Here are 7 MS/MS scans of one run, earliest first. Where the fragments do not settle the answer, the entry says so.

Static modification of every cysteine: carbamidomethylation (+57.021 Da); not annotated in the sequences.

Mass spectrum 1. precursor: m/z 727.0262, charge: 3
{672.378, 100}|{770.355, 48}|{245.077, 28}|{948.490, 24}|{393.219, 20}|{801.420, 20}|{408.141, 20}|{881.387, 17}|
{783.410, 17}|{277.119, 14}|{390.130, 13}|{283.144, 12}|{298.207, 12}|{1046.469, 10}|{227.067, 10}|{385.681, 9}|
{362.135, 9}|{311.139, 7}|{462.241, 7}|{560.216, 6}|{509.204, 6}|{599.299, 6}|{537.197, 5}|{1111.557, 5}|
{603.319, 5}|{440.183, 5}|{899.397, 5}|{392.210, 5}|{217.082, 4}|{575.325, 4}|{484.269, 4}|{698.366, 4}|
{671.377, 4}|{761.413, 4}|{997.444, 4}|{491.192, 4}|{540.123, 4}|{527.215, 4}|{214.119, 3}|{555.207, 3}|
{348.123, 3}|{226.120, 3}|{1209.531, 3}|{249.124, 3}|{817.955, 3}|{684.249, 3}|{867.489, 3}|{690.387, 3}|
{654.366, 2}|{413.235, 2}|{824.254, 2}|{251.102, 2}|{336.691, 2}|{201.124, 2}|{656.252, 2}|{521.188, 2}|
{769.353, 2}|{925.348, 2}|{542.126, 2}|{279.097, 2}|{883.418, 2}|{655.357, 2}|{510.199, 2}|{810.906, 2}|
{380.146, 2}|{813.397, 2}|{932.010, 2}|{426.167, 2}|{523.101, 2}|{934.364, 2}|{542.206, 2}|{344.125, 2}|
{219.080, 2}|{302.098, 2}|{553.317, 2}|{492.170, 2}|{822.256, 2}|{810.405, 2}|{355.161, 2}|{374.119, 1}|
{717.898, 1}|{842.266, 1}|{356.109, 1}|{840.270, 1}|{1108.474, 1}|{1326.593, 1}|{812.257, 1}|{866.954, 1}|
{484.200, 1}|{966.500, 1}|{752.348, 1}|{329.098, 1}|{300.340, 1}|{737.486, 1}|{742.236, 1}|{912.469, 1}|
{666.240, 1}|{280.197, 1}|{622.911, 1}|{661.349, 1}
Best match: SMEVLSITDAGGGGS[+79.9663]PVPTR[+6.0201]R[+6.0201] (80%)
Explained peaks: b2 = 219.080, b3 = 348.123, y12-98^2 = 553.317, y14-98^2 = 661.349, y15-98^2 = 717.898, y6 = 737.486, y16-98^2 = 761.413, y16^2 = 810.405, y16^2 iso1 = 810.906, y17-98^2 = 817.955, y17^2 = 866.954, y18-98^2 = 867.489, y19-98^2 = 932.010

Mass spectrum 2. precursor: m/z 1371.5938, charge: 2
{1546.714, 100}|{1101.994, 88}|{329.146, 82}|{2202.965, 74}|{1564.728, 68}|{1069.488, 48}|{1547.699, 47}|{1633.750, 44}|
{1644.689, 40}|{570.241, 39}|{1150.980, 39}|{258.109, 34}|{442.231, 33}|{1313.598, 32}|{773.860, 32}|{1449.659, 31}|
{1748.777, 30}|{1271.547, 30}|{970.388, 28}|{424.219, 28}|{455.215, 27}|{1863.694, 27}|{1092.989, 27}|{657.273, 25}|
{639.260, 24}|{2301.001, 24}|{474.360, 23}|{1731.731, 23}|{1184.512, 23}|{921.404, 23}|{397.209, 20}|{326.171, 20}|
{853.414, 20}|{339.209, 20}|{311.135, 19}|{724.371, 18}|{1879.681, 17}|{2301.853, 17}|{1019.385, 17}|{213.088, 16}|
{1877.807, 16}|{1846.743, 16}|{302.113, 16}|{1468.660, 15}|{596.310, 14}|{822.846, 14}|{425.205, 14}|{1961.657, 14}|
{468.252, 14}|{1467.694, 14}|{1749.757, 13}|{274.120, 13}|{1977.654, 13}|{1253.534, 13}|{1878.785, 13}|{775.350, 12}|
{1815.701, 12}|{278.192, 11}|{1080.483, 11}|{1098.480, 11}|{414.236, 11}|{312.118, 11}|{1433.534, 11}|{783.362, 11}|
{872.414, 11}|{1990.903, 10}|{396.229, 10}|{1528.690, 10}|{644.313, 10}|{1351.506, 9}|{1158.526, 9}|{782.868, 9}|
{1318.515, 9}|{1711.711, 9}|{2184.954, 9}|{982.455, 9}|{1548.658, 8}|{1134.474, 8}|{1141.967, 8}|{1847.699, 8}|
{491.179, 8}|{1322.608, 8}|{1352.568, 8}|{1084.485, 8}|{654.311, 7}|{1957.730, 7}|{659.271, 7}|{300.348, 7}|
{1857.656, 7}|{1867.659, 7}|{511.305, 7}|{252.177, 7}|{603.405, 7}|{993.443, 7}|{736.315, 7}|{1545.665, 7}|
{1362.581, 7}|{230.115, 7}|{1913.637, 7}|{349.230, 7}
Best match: QEAIPDLEDSPPVS[+79.9663]DSEEQQESAR[+6.0201] (99%)
Explained peaks: int. PD = 213.088, a2 = 230.115, y2 = 252.177, b2 = 258.109, b3-18 = 311.135, b3-17 = 312.118, int. IPD = 326.171, b3 = 329.146, y3 = 339.209, int. AIPD = 397.209, a4 = 414.236, b4-18 = 424.219, b4-17 = 425.205, b4 = 442.231, int. PDLE = 455.215, y4 = 468.252, int. PDLED = 570.241, y5 = 596.310, b6 = 654.311, int. PDLEDS = 657.273, y6 = 724.371, y14-98^2 = 773.860, y14^2 = 822.846, y7 = 853.414, y8 = 982.455, y9 = 1069.488, b10-18 = 1080.483, y20-98^2 = 1101.994, y20-18^2 = 1141.967, y20^2 = 1150.980, y21-98^2 = 1158.526, y10 = 1184.512, y11-98 = 1253.534, prec-98^2 = 1322.608, y11 = 1351.506, prec-18^2 = 1362.581, y13-98 = 1449.659, y14-98 = 1546.714, y15-98 = 1633.750, y14 = 1644.689, y15 = 1731.731, y16-98 = 1748.777, y16 = 1846.743, y17-98 = 1877.807, y18-98 = 1990.903, y20-98 = 2202.965

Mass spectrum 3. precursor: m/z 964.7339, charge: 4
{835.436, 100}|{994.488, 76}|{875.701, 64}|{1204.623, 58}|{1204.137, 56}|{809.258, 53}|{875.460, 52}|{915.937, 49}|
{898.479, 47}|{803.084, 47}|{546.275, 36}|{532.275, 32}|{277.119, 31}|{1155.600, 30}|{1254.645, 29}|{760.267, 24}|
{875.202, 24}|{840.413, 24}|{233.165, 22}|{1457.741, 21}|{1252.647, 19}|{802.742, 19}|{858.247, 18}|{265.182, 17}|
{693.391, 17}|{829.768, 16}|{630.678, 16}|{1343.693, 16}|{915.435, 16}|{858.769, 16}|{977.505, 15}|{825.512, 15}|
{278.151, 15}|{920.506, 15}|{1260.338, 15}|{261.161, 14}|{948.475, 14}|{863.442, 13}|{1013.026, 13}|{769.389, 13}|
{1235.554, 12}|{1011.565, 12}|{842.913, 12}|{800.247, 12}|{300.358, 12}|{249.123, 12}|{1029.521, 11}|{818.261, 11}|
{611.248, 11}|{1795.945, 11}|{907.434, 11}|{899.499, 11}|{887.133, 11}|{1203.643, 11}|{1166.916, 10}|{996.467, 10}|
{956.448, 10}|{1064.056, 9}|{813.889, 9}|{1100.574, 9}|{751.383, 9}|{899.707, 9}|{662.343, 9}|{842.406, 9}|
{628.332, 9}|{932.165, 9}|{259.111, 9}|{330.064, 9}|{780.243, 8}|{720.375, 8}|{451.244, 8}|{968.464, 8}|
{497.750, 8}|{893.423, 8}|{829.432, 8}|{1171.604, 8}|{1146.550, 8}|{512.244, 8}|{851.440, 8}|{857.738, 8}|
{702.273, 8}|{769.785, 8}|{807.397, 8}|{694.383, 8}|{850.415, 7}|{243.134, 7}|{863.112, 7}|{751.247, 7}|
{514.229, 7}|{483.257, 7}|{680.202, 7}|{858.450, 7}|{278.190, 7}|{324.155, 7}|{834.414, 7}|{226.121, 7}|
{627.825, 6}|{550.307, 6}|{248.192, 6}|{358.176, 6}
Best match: IFPPETSASVAAT[+79.9663]PPPSTASAPAAVNSSASADK[+4.0251]PLSNMK[+4.0251] (70%); alternatively IFPPETSAS[+79.9663]VAATPPPSTASAPAAVNSSASADK[+4.0251]PLSNMK[+4.0251] (10%); alternatively IFPPETS[+79.9663]ASVAATPPPSTASAPAAVNSSASADK[+4.0251]PLSNMK[+4.0251] (5%)
Explained peaks, taking the likeliest candidate: a2 = 233.165, b2 = 261.161, int. PPE = 324.155, y4 = 483.257, y6 = 693.391, y14-18^2 = 720.375, y25^3 = 803.084, y7 = 825.512, y26^3 = 835.436, y18^2 = 898.479, y20^2 = 977.505, y9 = 1011.565, y21^2 = 1013.026, b10 = 1029.521, b11 = 1100.574, y24^2 = 1155.600, y36^3 = 1166.916, b12 = 1171.604, y25^2 = 1204.137, y26^2 = 1252.647, b13-98 = 1254.645, y13 = 1343.693, y14 = 1457.741, y18 = 1795.945

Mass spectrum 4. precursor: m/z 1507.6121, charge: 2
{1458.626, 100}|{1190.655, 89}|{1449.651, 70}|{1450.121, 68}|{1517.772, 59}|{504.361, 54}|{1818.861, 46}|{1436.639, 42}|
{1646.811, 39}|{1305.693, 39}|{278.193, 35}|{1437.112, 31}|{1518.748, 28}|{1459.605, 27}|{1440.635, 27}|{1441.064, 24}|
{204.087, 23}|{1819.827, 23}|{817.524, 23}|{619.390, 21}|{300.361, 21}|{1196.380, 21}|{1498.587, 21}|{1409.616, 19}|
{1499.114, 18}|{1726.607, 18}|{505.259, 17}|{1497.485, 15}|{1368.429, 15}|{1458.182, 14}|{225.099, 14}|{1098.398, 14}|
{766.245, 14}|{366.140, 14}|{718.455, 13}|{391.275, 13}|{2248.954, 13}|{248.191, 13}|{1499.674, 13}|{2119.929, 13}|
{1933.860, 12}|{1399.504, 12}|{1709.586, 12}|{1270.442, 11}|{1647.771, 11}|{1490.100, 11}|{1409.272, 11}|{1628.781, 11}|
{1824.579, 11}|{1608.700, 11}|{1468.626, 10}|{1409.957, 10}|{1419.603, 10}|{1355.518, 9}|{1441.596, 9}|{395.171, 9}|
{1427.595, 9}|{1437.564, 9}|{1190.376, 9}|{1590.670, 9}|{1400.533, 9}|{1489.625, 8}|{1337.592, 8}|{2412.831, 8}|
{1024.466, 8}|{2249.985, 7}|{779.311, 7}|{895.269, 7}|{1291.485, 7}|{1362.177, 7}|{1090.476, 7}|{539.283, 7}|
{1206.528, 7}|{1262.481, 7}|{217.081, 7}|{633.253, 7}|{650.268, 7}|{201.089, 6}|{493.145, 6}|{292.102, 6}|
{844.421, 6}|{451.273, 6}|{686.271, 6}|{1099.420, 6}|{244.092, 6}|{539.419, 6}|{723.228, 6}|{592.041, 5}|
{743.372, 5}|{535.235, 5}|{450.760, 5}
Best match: HSTS[+79.9663]GTDEGEDGDEPDDGSNDVVDLLPR[+6.0201] (55%); alternatively HST[+79.9663]SGTDEGEDGDEPDDGSNDVVDLLPR[+6.0201] (25%); alternatively HS[+79.9663]TSGTDEGEDGDEPDDGSNDVVDLLPR[+6.0201] (10%); alternatively HSTSGT[+79.9663]DEGEDGDEPDDGSNDVVDLLPR[+6.0201] (10%)
Explained peaks, taking the likeliest candidate: int. TD = 217.081, b2 = 225.099, y2 = 278.193, y3 = 391.275, b4-98 = 395.171, b4 = 493.145, y4 = 504.361, y5 = 619.390, y6 = 718.455, b7 = 766.245, y7 = 817.524, b8 = 895.269, b11-98 = 1098.398, y11 = 1190.655, b11 = 1196.380, b13-98 = 1270.442, y12 = 1305.693, b13 = 1368.429, b14-98 = 1399.504, prec-98^2 = 1458.626, b14 = 1497.485, prec-18^2 = 1498.587, prec-17^2 = 1499.114, y14 = 1517.772, y15-18 = 1628.781, y15 = 1646.811, b17-98 = 1726.607, y17 = 1818.861, b17 = 1824.579, y18 = 1933.860, y20 = 2119.929, y21 = 2248.954

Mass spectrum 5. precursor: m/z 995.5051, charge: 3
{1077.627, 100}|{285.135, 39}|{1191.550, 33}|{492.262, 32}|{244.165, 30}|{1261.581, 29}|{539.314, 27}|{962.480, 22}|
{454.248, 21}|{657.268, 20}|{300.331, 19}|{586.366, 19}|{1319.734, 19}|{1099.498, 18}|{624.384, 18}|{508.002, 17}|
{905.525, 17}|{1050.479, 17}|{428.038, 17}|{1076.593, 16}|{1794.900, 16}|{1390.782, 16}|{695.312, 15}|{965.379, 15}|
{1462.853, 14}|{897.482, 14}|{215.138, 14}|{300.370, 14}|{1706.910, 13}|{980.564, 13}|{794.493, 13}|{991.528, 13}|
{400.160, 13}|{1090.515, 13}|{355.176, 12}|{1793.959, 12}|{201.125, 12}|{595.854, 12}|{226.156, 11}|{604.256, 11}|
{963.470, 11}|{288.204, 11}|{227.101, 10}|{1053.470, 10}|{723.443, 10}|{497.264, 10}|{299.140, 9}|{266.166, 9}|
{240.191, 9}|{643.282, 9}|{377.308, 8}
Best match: FHDTSS[+79.9663]PLLISGTSAAELPWAVK[+4.0251]PEDK[+4.0251] (75%); alternatively FHDTS[+79.9663]SPLLISGTSAAELPWAVK[+4.0251]PEDK[+4.0251] (15%); alternatively FHDT[+79.9663]SSPLLISGTSAAELPWAVK[+4.0251]PEDK[+4.0251] (5%)
Explained peaks, taking the likeliest candidate: int. IS = 201.125, int. PE = 227.101, y2 = 266.166, b2 = 285.135, int. PWA = 355.176, b3 = 400.160, int. PWAV = 454.248, y4 = 492.262, y9^2 = 539.314, int. PWAVK[+4.0251] = 586.366, y10^2 = 595.854, y5 = 624.384, b6-98 = 657.268, y6 = 723.443, y7 = 794.493, y17^2 = 897.482, b8 = 965.379, y8 = 980.564, y9 = 1077.627, b10 = 1191.550, y11 = 1319.734, y12 = 1390.782, y16 = 1706.910, y17 = 1793.959

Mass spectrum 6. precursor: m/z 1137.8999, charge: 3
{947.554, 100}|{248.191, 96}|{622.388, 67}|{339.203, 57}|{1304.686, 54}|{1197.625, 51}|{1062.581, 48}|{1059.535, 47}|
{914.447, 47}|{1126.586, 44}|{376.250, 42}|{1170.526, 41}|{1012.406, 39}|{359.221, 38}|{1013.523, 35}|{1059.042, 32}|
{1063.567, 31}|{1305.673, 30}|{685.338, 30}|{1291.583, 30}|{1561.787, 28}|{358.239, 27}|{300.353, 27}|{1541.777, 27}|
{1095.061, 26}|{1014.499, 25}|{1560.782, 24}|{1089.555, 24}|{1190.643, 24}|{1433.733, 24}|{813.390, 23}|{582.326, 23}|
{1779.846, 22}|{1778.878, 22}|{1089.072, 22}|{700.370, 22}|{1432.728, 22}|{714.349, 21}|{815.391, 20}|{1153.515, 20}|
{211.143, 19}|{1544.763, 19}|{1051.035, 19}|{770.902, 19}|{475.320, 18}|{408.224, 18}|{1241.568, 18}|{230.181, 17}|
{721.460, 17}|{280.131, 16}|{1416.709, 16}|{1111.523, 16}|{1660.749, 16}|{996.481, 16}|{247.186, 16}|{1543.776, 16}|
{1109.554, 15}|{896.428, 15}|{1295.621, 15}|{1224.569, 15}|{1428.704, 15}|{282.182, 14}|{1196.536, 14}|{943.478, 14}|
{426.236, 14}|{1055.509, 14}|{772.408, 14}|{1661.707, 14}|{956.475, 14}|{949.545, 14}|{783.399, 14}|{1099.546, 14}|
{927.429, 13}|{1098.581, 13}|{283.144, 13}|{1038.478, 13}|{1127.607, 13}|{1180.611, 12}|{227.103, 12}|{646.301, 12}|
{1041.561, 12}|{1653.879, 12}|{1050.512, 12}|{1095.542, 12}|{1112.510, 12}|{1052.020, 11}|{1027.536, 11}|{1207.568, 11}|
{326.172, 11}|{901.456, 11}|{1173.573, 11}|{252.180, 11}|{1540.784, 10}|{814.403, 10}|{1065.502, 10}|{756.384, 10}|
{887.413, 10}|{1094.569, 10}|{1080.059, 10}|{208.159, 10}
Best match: VAAS[+79.9663]ASLSNMVLAPLQSMQQNQDPEVFVQPK[+4.0251] (45%); alternatively VAASAS[+79.9663]LSNMVLAPLQSMQQNQDPEVFVQPK[+4.0251] (40%); alternatively VAASASLS[+79.9663]NMVLAPLQSMQQNQDPEVFVQPK[+4.0251] (10%)
Explained peaks, taking the likeliest candidate: int. PL = 211.143, int. PE = 227.103, y2-18 = 230.181, y2 = 248.191, int. LAP = 282.182, int. PEV = 326.172, int. PLQ = 339.203, y3-18 = 358.239, y3-17 = 359.221, y3 = 376.250, int. PLQS = 426.236, y4 = 475.320, b7-98 = 582.326, y5 = 622.388, int. PLQSMQ = 685.338, int. PEVFVQ = 700.370, y6 = 721.460, b9-98 = 783.399, b10-98 = 914.447, y8 = 947.554, b11-98 = 1013.523, y18-17^2 = 1050.512, y18^2 = 1059.042, y18^2 iso1 = 1059.535, y9 = 1062.581, y19^2 = 1094.569, b12-98 = 1126.586, y10 = 1190.643, b13-98 = 1197.625, b12 = 1224.569, b13 = 1295.621, y11 = 1304.686, y12 = 1432.728, y12 iso1 = 1433.733, y13-17 = 1543.776, y13 = 1560.782, y13 iso1 = 1561.787, y15 = 1778.878

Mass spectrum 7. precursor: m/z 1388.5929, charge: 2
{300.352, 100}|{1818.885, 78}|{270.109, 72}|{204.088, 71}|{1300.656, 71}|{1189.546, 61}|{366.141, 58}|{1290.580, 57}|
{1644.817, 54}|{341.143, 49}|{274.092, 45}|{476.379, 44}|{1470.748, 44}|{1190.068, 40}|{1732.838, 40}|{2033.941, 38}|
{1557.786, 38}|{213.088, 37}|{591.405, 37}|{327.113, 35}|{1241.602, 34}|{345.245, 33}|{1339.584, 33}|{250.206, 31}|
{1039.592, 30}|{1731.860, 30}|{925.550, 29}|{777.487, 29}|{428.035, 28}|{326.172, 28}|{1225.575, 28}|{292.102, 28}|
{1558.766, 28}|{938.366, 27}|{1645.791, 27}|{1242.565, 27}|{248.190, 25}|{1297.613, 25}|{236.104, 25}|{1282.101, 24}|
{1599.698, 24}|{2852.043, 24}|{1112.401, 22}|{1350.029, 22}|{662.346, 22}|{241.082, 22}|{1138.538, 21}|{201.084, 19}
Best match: ACS[+79.9663]PCSSQSSSSGICTDFWDLLVK[+4.0251] (90%)
Explained peaks: y2 = 250.206, y4 = 476.379, y5 = 591.405, y6 = 777.487, y8 = 1039.592, y21^2 = 1189.546, y10 = 1300.656, prec-98^2 = 1339.584, y12 = 1470.748, y13 = 1557.786, y14 = 1644.817, y15 = 1731.860, y16 = 1818.885, y18 = 2033.941

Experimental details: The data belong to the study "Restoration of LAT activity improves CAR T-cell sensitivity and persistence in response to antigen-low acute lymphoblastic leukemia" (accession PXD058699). The sample originates from Homo sapiens. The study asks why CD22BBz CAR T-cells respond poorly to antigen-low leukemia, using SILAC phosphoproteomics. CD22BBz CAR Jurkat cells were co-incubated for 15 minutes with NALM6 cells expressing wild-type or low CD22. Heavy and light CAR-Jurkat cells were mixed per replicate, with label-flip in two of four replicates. Sample details: strain: Jurkat (CD22BBz CAR clone) co-incubated with NALM6; material: cells; time: 15 min co-incubation; extract: phosphopeptides (TiO2 and Fe-NTA enrichment); fraction: high pH fraction 6. Digested with trypsin. Acquisition details: instrument Q Exactive HF-X, fragmentation HCD.